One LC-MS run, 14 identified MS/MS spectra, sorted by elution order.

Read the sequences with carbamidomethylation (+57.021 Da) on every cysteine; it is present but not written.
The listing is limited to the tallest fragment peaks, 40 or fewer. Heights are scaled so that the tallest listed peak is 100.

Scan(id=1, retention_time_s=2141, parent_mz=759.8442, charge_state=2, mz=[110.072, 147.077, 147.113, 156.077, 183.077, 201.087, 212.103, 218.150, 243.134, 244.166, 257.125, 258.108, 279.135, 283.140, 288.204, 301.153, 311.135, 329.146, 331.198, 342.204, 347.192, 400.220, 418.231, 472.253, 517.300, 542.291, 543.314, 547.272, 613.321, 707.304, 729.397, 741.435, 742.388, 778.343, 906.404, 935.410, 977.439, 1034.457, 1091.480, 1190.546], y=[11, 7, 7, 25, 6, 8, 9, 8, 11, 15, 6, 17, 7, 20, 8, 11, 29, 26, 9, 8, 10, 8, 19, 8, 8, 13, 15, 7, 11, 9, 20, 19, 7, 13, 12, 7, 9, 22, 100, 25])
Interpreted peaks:
  147.11 y1 +K
  244.17 y2 +P
  331.20 y3 +S
  547.27 y5 +SE
  707.30 y6 +C
  778.34 y7 +A
  906.40 y8 +Q
  977.44 y9 +A
  1034.46 y10 +G
  1091.48 y11 +G
  1190.55 y12 +V
  201.09 b2 +EA
  258.11 b3 +G
  329.15 b4 +A
  183.08 b2-18
  311.14 b4-18
  301.15 a4
  257.13 GAQ internal
Candidate: EAGAVGGAQACSESPK, very high
Monoisotopic mass: 1517.6780 Da; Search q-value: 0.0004; Residues whose order the peaks leave open: E1-A2, S12-E13

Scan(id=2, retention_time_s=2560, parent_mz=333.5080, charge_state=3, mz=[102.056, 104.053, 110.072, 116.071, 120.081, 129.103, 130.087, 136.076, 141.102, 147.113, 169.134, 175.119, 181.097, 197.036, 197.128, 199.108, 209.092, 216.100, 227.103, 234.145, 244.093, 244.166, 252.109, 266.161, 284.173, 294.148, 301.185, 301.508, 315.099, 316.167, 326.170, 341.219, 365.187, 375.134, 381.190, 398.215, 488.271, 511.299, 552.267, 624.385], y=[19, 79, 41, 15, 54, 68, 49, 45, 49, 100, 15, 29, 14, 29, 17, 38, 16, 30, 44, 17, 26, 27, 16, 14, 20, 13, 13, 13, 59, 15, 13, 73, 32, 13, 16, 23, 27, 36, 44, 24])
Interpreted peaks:
  147.11 y1 +K
  284.17 y2 +H
  398.22 y3 +N
  511.30 y4 +L
  624.39 y5 +I
  375.13 b3 +MNE
  129.10 y1-18
  130.09 y1-17
  266.16 y2-18
  381.19 y3-17
  341.22 ILN internal
  102.06 immonium E
  104.05 immonium M
  110.07 immonium H
Candidate: MNEILNHK, very high
Monoisotopic mass: 997.5015 Da; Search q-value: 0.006; Residues whose order the peaks leave open: M1-E3

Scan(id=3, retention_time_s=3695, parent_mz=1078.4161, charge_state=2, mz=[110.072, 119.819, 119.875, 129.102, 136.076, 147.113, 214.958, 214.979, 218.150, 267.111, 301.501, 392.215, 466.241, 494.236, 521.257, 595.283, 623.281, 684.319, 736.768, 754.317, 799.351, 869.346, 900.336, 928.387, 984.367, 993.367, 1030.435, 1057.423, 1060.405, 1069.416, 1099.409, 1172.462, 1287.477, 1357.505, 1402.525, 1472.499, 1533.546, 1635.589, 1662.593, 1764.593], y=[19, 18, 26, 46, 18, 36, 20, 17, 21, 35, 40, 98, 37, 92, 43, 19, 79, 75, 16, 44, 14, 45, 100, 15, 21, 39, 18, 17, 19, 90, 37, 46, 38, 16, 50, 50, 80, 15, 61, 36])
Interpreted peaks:
  147.11 y1 +K
  218.15 y2 +A
  392.22 y4 +SS
  521.26 y5 +E
  684.32 y6 +Y
  799.35 y7 +D
  928.39 y8 +E
  1057.42 y9 +E
  1172.46 y10 +D
  1287.48 y11 +D
  1402.53 y12 +D
  1533.55 y13 +M
  1662.59 y14 +E
  900.34 y15^2 +H
  993.37 y17^2 +GE
  494.24 b5
  623.28 b6 +E
  754.32 b7 +M
  869.35 b8 +D
  984.37 b9 +D
  1099.41 b10 +D
  1357.51 b12 +EE
  1472.50 b13 +D
  736.77 b13^2
  1635.59 b14 +Y
  1764.59 b15 +E
  129.10 y1-18
  466.24 a5
  595.28 a6
  1069.42 prec-18^2
  267.11 EH internal
  110.07 immonium H
  136.08 immonium Y
Candidate: GLGEHEMDDDEEDYESSAK, very high
Monoisotopic mass: 2154.8172 Da; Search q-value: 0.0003; Residues whose order the peaks leave open: G1-L2, G3-E4

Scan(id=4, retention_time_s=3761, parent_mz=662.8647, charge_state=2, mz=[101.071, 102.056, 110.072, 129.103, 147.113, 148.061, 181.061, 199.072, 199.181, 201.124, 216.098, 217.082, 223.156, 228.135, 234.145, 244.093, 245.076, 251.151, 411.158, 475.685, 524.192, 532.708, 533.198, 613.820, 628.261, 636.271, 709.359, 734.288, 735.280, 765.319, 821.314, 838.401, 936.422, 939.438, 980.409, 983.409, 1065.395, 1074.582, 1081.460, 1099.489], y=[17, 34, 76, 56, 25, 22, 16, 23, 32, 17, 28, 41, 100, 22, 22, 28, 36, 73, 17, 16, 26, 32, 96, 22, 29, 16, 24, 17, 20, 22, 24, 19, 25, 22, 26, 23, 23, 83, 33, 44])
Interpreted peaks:
  147.11 y1 +K
  234.15 y2 +S
  1074.58 y9
  251.15 b2 +HI
  129.10 y1-18
  223.16 a2
  101.07 immonium Q
  102.06 immonium E
  110.07 immonium H
Candidate: HITQLQEQLSK, high
Monoisotopic mass: 1323.7147 Da; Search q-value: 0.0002; Residues whose order the peaks leave open: H1-I2, T3-L9

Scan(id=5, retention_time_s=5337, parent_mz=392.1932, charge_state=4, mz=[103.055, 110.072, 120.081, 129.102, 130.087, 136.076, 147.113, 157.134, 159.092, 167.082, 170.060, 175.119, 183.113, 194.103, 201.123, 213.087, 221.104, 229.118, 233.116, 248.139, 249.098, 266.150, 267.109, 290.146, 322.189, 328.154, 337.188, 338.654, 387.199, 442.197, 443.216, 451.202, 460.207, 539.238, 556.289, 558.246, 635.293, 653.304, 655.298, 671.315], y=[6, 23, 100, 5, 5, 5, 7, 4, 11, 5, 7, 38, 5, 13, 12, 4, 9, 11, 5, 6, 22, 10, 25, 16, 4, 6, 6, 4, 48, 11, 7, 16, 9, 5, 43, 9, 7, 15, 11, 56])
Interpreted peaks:
  175.12 y1 +R
  290.15 y2 +D
  387.20 y3 +P
  194.10 y3^2
  267.11 b2 +EH
  460.21 b8^2
  249.10 b2-18
  451.20 b8-18^2
  183.11 SL-18 internal
  201.12 SL internal
  213.09 PD internal
  653.30 PFPSHS internal
  110.07 immonium H
  120.08 immonium F
Candidate: EHPFPSHSLFPDR, high
Monoisotopic mass: 1564.7423 Da; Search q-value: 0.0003; Residues whose order the peaks leave open: E1-H2, P3-S8, L9-F10

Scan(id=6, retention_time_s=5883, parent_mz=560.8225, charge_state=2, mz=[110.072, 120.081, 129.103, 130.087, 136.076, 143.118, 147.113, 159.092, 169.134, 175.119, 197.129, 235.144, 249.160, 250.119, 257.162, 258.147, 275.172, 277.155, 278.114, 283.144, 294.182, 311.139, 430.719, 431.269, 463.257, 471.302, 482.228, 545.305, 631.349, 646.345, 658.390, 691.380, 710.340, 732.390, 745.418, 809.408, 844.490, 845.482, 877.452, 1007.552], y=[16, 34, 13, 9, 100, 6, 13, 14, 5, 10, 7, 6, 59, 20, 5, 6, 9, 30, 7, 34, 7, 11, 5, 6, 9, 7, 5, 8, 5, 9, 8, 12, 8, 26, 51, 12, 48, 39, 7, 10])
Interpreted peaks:
  147.11 y1 +K
  275.17 y2 +Q
  545.31 y5 +NGV
  658.39 y6 +L
  745.42 y7 +S
  844.49 y8 +V
  1007.55 y9 +Y
  277.16 b2 +IY
  463.26 b4 +VS
  129.10 y1-18
  130.09 y1-17
  257.16 y2-18
  258.15 y2-17
  249.16 a2
  136.08 immonium Y
Candidate: IYVSLNGVQK, very high
Monoisotopic mass: 1119.6288 Da; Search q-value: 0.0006; Residues whose order the peaks leave open: N6-V8

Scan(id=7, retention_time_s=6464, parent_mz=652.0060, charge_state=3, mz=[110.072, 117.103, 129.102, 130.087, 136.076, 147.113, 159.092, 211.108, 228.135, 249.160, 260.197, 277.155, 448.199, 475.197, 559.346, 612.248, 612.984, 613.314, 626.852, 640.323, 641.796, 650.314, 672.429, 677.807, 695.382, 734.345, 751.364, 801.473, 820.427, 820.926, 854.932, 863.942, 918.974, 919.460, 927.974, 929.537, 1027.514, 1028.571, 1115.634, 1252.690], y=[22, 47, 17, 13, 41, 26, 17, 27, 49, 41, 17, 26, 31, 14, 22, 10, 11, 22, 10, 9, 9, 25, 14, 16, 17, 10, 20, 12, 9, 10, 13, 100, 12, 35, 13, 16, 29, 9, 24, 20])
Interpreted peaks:
  147.11 y1 +K
  260.20 y2 +L
  559.35 y5 +GEL
  672.43 y6 +I
  801.47 y7 +E
  929.54 y8 +Q
  1115.63 y10 +SV
  1252.69 y11 +H
  626.85 y11^2
  695.38 y12^2 +H
  820.43 y14^2 +SY
  863.94 y15^2 +S
  927.97 y16^2 +Q
  228.14 b2 +VQ
  641.80 b11^2
  129.10 y1-18
  130.09 y1-17
  854.93 y15-18^2
  918.97 y16-18^2
  919.46 y16-17^2
  211.11 b2-17
  475.20 SSYH internal
  110.07 immonium H
  136.08 immonium Y
  820.93 y14^2+i
Candidate: VQSSYHHSVQEIGELLK, very high
Monoisotopic mass: 1952.9956 Da; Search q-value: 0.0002; Residues whose order the peaks leave open: S4-Y5, S8-V9, G13-L15

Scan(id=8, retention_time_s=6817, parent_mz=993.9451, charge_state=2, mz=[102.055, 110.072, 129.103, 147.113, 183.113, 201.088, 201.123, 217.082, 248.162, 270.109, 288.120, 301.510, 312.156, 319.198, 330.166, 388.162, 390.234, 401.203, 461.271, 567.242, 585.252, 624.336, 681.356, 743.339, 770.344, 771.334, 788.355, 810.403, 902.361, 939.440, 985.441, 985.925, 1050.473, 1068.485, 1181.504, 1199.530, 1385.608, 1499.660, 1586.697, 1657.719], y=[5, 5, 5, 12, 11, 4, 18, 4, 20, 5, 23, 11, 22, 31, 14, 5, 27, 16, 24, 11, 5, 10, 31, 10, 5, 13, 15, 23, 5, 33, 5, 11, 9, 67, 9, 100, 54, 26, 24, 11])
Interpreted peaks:
  147.11 y1 +K
  248.16 y2 +T
  319.20 y3 +A
  390.23 y4 +A
  461.27 y5 +A
  624.34 y6 +Y
  681.36 y7 +G
  810.40 y8 +E
  939.44 y9 +E
  1068.49 y10 +E
  1199.53 y11 +M
  1385.61 y12 +W
  1499.66 y13 +N
  1586.70 y14 +S
  1657.72 y15 +A
  201.12 b2 +LS
  330.17 b3 +E
  401.20 b4 +A
  788.36 b7 +SNW
  129.10 y1-18
  1050.47 y10-18
  1181.50 y11-18
  183.11 b2-18
  312.16 b3-18
  585.25 b6-17
  770.34 b7-18
  771.33 b7-17
  902.36 b8-17
  985.44 prec-17^2
  201.09 EA internal
  217.08 SE internal
  270.11 SEA-18 internal
  288.12 SEA internal
  388.16 SNW internal
  102.06 immonium E
Candidate: LSEASNWMEEEGYAAATK, very high
Monoisotopic mass: 1985.8677 Da; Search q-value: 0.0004; Residues whose order the peaks leave open: L1-S2

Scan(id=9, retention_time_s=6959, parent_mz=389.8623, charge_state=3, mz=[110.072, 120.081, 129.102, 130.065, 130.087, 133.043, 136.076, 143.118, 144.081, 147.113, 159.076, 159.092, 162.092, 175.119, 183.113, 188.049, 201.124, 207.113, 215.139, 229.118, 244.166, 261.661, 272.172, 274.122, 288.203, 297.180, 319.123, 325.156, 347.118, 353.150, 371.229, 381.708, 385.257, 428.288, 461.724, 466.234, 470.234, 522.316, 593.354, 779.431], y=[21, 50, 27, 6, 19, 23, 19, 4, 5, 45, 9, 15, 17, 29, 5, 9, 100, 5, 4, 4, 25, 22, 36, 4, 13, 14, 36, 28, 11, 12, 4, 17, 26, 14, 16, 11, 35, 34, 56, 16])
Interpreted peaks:
  175.12 y1 +R
  272.17 y2 +P
  385.26 y3 +L
  522.32 y4 +H
  261.66 y4^2
  593.35 y5 +A
  297.18 y5^2
  779.43 y6 +W
  470.23 y7^2 +C
  229.12 b2 +DL
  381.71 y6-17^2
  461.72 y7-17^2
  201.12 a2
  274.12 LC internal
  319.12 CW-28 internal
  347.12 CW internal
  110.07 immonium H
  133.04 immonium C(cam)
  159.09 immonium W
Candidate: DLCWAHLPR, very high
Monoisotopic mass: 1166.5655 Da; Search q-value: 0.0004; Residues whose order the peaks leave open: D1-L2

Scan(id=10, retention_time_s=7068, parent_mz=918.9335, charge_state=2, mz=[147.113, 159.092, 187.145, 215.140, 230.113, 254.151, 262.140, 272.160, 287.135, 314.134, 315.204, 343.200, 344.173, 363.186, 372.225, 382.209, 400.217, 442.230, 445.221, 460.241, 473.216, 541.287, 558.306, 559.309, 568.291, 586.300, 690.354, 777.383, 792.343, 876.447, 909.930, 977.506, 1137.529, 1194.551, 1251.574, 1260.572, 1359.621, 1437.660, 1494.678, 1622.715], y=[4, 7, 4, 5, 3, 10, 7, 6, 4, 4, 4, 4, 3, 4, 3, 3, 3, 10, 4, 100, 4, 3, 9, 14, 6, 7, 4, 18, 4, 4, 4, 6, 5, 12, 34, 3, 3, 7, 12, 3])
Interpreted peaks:
  147.11 y1 +K
  262.14 y2 +D
  363.19 y3 +T
  460.24 y4 +P
  559.31 y5 +V
  690.35 y6 +M
  777.38 y7 +S
  876.45 y8 +V
  977.51 y9 +T
  1137.53 y10 +C
  1194.55 y11 +G
  1251.57 y12 +G
  1437.66 y13 +W
  1494.68 y14 +G
  1622.72 y16 +GA
  215.14 b2 +LT
  272.16 b3 +G
  343.20 b4 +A
  400.22 b5 +G
  586.30 b6 +W
  442.23 y4-18
  254.15 b3-18
  382.21 b5-18
  568.29 b6-18
  1260.57 b13-18
  1359.62 b14-18
  187.15 a2
  315.20 a4
  372.23 a5
  558.31 a6
  909.93 prec-18^2
  230.11 TGA internal
  287.14 TGAG internal
  314.13 PTD internal
  159.09 immonium W
Candidate: LTGAGWGGCTVSMVPTDK, very high
Monoisotopic mass: 1835.8546 Da; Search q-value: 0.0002; Residues whose order the peaks leave open: L1-T2

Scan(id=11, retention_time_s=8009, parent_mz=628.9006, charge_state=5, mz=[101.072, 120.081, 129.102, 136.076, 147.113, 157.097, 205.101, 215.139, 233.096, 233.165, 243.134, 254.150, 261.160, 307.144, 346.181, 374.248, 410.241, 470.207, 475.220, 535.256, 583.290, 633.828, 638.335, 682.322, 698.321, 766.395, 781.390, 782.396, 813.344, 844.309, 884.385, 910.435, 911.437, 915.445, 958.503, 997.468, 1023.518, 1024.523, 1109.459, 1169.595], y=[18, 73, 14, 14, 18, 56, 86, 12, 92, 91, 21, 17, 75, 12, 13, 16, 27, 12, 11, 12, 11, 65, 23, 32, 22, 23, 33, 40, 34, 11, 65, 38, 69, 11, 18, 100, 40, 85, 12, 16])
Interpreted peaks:
  147.11 y1 +K
  958.50 y8
  1169.60 y10 +PN
  633.83 y11^2 +P
  157.10 b3^2 +KPS
  410.24 b4 +P
  254.15 b5^2 +P
  638.34 b6 +M
  766.40 b7 +Q
  129.10 y1-18
  101.07 immonium Q
  120.08 immonium F
Candidate: KPSPPMQFEDDEHAPPAPPNPFSHLTEK, high
Monoisotopic mass: 3139.4709 Da; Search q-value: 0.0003; Residues whose order the peaks leave open: K1-S3, F8-A17, P19-N20, P21-E27

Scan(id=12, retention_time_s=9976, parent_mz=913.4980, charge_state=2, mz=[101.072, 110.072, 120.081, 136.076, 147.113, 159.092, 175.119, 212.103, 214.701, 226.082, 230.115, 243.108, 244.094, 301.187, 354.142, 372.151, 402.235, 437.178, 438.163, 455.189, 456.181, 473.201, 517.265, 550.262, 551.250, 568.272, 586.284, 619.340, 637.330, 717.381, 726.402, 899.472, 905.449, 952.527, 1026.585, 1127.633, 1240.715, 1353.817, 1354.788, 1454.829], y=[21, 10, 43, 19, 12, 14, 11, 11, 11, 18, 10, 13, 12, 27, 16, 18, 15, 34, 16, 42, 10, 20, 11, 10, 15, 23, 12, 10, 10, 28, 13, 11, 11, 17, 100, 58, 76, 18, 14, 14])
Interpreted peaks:
  147.11 y1 +K
  301.19 y3 +PG
  402.24 y4 +T
  517.27 y5 +D
  717.38 y7 +SL
  1026.59 y10 +PLV
  1127.63 y11 +T
  1240.72 y12 +L
  1353.82 y13 +I
  1454.83 y14 +T
  244.09 b2 +EN
  372.15 b3 +Q
  473.20 b4 +T
  586.28 b5 +I
  226.08 b2-18
  354.14 b3-18
  455.19 b4-18
  568.27 b5-18
  212.10 QT-18 internal
  230.12 QT internal
  243.11 NQ internal
  101.07 immonium Q
Candidate: ENQTILTPLVSLDTPGK, very high
Monoisotopic mass: 1824.9833 Da; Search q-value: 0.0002; Residues whose order the peaks leave open: E1-N2, P8-V10, S11-L12, P15-G16

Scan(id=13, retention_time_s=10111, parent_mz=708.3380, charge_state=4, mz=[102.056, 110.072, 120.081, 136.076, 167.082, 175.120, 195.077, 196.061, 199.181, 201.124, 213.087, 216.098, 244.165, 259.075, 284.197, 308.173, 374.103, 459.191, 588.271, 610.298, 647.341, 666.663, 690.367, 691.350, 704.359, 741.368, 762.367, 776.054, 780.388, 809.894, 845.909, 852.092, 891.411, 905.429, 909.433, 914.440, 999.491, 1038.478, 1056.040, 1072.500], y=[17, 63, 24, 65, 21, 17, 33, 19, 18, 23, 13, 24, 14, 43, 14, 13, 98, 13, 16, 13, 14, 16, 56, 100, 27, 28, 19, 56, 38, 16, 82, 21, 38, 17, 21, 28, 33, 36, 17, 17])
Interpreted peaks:
  175.12 y1 +R
  647.34 y5
  762.37 y6 +D
  891.41 y7 +E
  1038.48 y8 +F
  588.27 y9^2 +H
  845.91 y14^2
  914.44 y15^2 +H
  999.49 y17^2 +GI
  666.66 y17^3
  1056.04 y18^2 +L
  704.36 y18^3
  776.05 y20^3 +SQ
  852.09 y22^3 +DL
  905.43 y15-18^2
  213.09 b2-64
  259.08 b2-18
  374.10 b3-18
  610.30 b11-18^2
  102.06 a1
  201.12 LS internal
  216.10 SQ internal
  284.20 LGI internal
  308.17 GIH internal
  110.07 immonium H
  120.08 immonium F
Candidate: EM[Oxidation]DLSQLGIHPLFSAHFEDTELER, very high
Monoisotopic mass: 2829.3280 Da; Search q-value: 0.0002; Residues whose order the peaks leave open: E1-M2, D3-L4, S5-Q6, G8-I9, P11-A15, T20-E23

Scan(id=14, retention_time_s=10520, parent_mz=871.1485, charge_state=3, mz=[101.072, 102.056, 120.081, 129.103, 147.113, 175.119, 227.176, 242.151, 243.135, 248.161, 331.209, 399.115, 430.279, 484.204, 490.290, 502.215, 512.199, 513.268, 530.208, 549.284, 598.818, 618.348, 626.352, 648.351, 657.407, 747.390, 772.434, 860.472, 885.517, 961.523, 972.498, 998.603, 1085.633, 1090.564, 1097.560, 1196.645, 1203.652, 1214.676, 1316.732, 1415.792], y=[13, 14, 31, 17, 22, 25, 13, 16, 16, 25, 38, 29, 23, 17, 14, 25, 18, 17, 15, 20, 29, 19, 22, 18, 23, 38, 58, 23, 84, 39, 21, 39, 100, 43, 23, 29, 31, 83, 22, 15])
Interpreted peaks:
  147.11 y1 +K
  248.16 y2 +T
  490.29 y4 +EI
  618.35 y5 +Q
  747.39 y6 +E
  860.47 y7 +L
  961.52 y8 +T
  1090.56 y9 +E
  1203.65 y10 +L
  1316.73 y11 +L
  1415.79 y12 +V
  513.27 b5
  626.35 b6 +L
  1097.56 b10
  129.10 y1-18
  101.07 immonium Q
  102.06 immonium E
Candidate: AALQELTQNQVVLLETLEQEITK, very high
Monoisotopic mass: 2610.4116 Da; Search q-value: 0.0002; Residues whose order the peaks leave open: A1-E5, T7-Q10, E20-I21

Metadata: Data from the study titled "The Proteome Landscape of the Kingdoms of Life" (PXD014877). Conditions of this sample: organism: Gallus gallus; fraction: high-pH fraction 7. Digested with trypsin. Run on Q Exactive, fragmented with HCD.